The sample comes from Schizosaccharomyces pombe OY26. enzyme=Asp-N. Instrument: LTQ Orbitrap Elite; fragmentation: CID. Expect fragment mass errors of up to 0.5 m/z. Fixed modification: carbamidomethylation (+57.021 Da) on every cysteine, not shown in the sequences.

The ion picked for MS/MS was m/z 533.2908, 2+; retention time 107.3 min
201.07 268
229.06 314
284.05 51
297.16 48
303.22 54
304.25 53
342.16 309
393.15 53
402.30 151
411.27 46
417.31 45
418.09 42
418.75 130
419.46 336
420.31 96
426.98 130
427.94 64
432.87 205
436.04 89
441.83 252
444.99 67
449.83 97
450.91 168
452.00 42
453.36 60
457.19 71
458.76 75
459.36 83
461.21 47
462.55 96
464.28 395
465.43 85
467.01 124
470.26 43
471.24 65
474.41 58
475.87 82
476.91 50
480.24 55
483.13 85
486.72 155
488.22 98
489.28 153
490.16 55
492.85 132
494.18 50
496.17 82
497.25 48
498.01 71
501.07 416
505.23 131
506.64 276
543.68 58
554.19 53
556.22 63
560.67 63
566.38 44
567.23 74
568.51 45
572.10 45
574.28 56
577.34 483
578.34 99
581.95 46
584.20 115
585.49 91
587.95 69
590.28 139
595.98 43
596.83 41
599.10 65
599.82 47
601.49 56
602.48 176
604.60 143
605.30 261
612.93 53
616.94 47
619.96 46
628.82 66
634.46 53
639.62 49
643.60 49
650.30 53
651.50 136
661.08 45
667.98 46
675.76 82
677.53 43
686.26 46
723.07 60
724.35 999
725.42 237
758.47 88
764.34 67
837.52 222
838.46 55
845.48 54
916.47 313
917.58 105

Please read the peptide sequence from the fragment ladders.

Charge 2+ and m/z 533.2908 put the neutral mass of the precursor at 1064.567 Da.

The y series goes from the C-terminus, and its starting value is water plus a proton (19.018):
y(n) 464.28: +445.26 = residues not identified by this step
y(n) 577.34: +113.06 = L/I
y(n) 724.35: +147.01 = F
y(n) 837.52: +113.17 = L/I
Delta mass, final y ion to intact peptide (MH+): 228.05 = a gap (could be D + L/I, or E + V, or M + P, or N + N, in either order)

From the N-terminus, the b series, with one proton (1.007) as its origin:
b2 229.06: +228.05 = a gap (could be D + L/I, or E + V, or M + P, or N + N, in either order)
b3 342.16: +113.10 = L/I
b4 489.28: +147.12 = F
b5 602.48: +113.20 = L/I
b6 758.47: +155.99 = R
b7 845.48: +87.01 = S
b8 916.47: +70.99 = A
Remaining mass between the last b ion and MH+ - H2O: 131.09 = M

These steps get as far as <228.05>LFLRSAM, leaving the gaps open. Leu and Ile weigh the same, so both are written L.

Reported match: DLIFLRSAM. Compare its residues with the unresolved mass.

DL accounts for the 228.05 gap (calc. 228.111).
Peptide mass: 1064.569 Da (calculated).

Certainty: 0.99
Fragment matches:
201.07,a2+
229.06,b2+
342.16,b3+
419.46,y7++
464.28,y4+
465.43,y4+ M+1
471.24,b4-H2O+
475.87,y8++
489.28,b4+
490.16,b4+ M+1
577.34,y5+
578.34,y5+ M+1
602.48,b5+
724.35,y6+
725.42,y6+ M+1
758.47,b6+
837.52,y7+
838.46,y7+ M+1
845.48,b7+
916.47,b8+
917.58,b8+ M+1